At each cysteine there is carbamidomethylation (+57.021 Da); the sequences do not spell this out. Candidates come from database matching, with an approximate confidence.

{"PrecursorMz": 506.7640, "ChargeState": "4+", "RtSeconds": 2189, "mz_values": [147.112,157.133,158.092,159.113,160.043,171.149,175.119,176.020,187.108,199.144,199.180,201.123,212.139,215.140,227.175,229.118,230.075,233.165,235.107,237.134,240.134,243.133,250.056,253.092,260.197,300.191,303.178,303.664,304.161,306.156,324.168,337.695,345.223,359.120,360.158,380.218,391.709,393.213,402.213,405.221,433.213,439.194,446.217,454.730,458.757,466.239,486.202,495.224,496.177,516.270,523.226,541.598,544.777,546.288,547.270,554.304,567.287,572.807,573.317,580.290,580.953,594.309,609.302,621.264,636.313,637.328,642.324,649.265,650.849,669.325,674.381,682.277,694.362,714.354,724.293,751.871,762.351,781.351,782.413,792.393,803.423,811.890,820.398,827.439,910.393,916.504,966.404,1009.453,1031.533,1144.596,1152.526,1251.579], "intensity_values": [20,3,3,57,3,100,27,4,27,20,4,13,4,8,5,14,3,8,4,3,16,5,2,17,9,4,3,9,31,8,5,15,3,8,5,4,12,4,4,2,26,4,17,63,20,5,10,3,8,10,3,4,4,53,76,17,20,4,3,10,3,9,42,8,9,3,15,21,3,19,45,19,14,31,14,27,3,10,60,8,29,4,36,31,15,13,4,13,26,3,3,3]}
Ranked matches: {"VVSVHDNEIDLEKIEER": "99%"}
PTMs: none
Monoisotopic mass: 2023.0222 Da
Precursor error: +2.3 ppm
Intensity explained: 58%
Measured neutral mass: 2023.027 Da
Order taken from the database: N7-E8, I14-E15
Fragment matches: 158.09 y1-NH3, 159.11 VS-CO internal, 171.15 a2, 175.12 y1, 187.11 VS internal, 199.14 b2, 201.12 ID-CO internal, 215.14 EI-CO internal, 229.12 ID internal, 230.08 DN internal, 237.13 VH internal, 243.13 EI internal, 253.09 HD internal, 304.16 y2, 306.16 SVH-H2O internal, 324.17 SVH internal, 337.70 y5²⁺, 359.12 DNE internal, 393.21 y6-H2O²⁺, 402.21 y6²⁺, 439.19 SVHD internal, 458.76 y7²⁺, 496.18 HDNE internal, 516.27 y8²⁺, 546.29 y4, 547.27 y13³⁺, 572.81 y9²⁺, 580.29 y14³⁺, 609.30 y15³⁺, 637.33 b6, 642.32 y16³⁺, 674.38 y5, 694.36 y11²⁺, 751.87 y12²⁺, 803.42 y6, 811.89 y13-NH3²⁺, 820.40 y13²⁺, 916.50 y7, 1031.53 y8

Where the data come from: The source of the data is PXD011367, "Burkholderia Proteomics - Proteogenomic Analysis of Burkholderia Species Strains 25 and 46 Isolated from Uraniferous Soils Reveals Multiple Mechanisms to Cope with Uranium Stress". Sample from Burkholderia sp. H5.7(2011). The digest was prepared with trypsin. Instrument: Q Exactive.